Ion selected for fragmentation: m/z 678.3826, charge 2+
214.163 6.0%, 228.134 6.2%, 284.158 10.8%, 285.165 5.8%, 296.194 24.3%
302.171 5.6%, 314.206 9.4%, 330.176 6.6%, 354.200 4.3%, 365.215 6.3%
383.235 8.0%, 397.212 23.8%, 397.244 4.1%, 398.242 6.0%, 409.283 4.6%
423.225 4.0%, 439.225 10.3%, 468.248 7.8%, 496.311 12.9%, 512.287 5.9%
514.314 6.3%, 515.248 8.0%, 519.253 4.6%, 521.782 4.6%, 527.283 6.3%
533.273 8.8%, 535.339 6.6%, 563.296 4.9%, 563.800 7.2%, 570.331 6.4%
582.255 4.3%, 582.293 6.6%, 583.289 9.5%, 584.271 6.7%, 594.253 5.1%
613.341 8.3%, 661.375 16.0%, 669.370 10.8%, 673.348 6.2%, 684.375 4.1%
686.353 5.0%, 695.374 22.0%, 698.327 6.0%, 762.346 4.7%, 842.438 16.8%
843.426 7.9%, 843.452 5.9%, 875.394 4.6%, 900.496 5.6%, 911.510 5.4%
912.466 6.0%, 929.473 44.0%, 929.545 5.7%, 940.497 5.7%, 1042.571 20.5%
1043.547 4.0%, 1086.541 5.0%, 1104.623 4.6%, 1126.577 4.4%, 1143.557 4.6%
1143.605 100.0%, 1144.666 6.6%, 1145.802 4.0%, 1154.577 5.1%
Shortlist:
1) IVTLSFINAYSK, probability 99%
Formula: C64H102N14O18; Theoretical neutral mass: 1354.7497 Da; Error: +0.7 ppm; Bonds covered: 8 of 11; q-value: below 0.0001; Source protein: Curli production assembly/transport component csgg (CCNA_02207, A0A0H3CBG3); Protein positions: 222-233; Neutral mass: 1354.751 Da; Order taken from the database: I1-V2, Y10-K12
Interpreted peaks: y3 at 397.212; y4 at 468.248; y5 at 582.293; y6 at 695.374; y7 at 842.438; y8 at 929.473; y9 at 1042.571; y9 2+ at 521.782; y10 at 1143.605; b3 at 314.206; b5 at 514.314; y10-NH3 at 1126.577; y10-H2O 2+ at 563.296; y10-NH3 2+ at 563.800; b3-H2O at 296.194; b4-H2O at 409.283; b5-H2O at 496.311; b10-H2O at 1104.623; precursor-H2O 2+ at 669.370; IN internal at 228.134; TLS internal at 302.171

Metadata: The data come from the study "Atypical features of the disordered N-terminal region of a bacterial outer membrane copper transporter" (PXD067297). The sample was taken from Caulobacter vibrioides NA1000. Sample details: strain: NA1000; medium: PYE. Peptides were generated by digestion with trypsin. The experiment used timsTOF Pro as its mass spectrometer.